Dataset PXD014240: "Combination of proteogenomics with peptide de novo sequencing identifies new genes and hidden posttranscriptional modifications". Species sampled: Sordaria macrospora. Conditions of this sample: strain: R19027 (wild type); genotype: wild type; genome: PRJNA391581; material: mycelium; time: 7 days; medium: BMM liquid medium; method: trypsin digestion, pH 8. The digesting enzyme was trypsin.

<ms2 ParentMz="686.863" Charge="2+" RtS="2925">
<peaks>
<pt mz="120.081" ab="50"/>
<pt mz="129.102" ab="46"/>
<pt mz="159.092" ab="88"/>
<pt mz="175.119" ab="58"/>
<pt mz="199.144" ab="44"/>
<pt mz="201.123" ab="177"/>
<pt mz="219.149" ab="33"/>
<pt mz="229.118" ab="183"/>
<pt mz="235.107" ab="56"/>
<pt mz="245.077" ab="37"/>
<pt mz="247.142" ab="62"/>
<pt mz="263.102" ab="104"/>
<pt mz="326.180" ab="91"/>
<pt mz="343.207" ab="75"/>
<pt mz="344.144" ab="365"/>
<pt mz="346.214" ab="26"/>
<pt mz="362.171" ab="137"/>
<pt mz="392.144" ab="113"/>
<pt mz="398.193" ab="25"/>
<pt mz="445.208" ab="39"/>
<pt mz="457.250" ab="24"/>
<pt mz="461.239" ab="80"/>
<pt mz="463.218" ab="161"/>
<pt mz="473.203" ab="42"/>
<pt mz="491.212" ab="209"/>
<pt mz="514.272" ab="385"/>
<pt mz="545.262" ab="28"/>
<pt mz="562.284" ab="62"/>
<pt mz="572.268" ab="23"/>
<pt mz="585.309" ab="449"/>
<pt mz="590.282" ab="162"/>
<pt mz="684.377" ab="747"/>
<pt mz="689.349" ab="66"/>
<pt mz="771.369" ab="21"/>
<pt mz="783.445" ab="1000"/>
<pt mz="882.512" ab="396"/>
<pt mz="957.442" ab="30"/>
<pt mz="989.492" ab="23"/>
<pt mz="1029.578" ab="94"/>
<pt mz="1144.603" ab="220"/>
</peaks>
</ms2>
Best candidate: VEDFVVVAGNPAR
Match confidence: 99%
Elemental formula: C61H97N17O19
Explained intensity: 95%
Bonds covered: 10 of 12
Source protein: Maltose/galactoside acetyltransferase domain-containing protein (SMACR_08658, A0A8S8ZKL0)
Location: 206-218
Observed mass: 1371.711 Da
Order not shown by the fragments: V1-E2, P11-A12
Fragment ions: Imm-F 120.081, y1+ 175.119, int VV 199.144, a2+ 201.123, int FV-CO 219.149, b2+ 229.118, int DF-CO 235.107, int ED 245.077, int FV 247.142, int DF 263.102, y3-NH3+ 326.180, y3+ 343.207, b3+ 344.144, int FVV 346.214, int DFV 362.171, int EDF 392.144, y4+ 457.250, int DFVV 461.239, a4+ 463.218, b4-H2O+ 473.203, b4+ 491.212, y5+ 514.272, a5+ 562.284, b5-H2O+ 572.268, y6+ 585.309, b5+ 590.282, y7+ 684.377, b6+ 689.349, y8+ 783.445, y9+ 882.512, y10+ 1029.578, y11+ 1144.603